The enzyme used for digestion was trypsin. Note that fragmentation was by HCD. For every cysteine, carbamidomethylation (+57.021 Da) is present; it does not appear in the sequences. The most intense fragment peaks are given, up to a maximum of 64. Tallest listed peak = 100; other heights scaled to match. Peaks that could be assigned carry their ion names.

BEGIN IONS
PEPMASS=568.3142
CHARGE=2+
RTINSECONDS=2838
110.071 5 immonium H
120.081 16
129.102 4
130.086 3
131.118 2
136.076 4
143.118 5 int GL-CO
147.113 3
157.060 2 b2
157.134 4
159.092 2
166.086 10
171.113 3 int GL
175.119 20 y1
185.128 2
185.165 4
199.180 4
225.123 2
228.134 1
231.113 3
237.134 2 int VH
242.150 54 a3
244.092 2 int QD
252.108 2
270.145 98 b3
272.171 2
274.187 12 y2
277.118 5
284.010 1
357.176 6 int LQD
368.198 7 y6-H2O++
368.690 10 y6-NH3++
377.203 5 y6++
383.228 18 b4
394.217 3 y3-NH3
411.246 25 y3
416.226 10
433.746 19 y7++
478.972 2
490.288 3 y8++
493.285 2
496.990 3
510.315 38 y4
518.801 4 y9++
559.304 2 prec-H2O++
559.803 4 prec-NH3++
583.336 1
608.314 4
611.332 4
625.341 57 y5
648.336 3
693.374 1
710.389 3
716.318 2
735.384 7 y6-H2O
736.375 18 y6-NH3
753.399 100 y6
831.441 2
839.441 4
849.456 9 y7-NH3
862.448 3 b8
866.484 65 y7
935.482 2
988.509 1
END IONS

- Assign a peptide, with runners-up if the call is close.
  1. [Acetyl]-GGLLQDVHVR (99%)

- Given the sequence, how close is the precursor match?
  The deviation from the calculated m/z of 568.3146 is -0.6 ppm.